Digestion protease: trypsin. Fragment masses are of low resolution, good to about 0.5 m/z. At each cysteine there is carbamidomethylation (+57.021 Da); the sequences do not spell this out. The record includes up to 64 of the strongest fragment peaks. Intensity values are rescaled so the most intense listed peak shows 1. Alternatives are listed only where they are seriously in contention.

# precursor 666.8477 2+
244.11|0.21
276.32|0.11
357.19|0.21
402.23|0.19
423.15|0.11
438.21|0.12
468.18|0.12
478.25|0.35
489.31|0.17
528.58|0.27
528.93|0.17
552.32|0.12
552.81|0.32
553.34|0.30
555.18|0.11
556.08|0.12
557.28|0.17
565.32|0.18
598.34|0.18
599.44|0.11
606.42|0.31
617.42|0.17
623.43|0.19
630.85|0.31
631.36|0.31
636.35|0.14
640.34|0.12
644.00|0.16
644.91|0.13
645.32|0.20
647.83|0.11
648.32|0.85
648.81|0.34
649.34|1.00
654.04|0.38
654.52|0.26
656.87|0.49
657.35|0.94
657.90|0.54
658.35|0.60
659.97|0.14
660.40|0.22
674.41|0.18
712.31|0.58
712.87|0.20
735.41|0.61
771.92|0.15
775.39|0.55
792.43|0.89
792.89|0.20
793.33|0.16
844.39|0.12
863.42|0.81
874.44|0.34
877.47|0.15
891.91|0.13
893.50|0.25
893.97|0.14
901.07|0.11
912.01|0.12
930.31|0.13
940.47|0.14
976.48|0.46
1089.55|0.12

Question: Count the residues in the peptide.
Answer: Number of residues: 11.

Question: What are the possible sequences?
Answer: WGLLQEQTTTR
ID confidence: 0.99

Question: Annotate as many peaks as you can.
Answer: 863.42 [y7] | 735.41 [y6] | 657.90 [precursor-H2O^2] | 976.48 [y8] | 478.25 [y4] | 606.42 [y5] | 244.11 [b2] | 357.19 [b3] | 598.34 [b5] | 1089.55 [y9]

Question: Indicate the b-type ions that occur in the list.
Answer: b2, b3 and b5.

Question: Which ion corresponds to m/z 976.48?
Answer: For m/z 976.48, the assignment is y8: the last 8 residues (LQEQTTTR), charge 1+.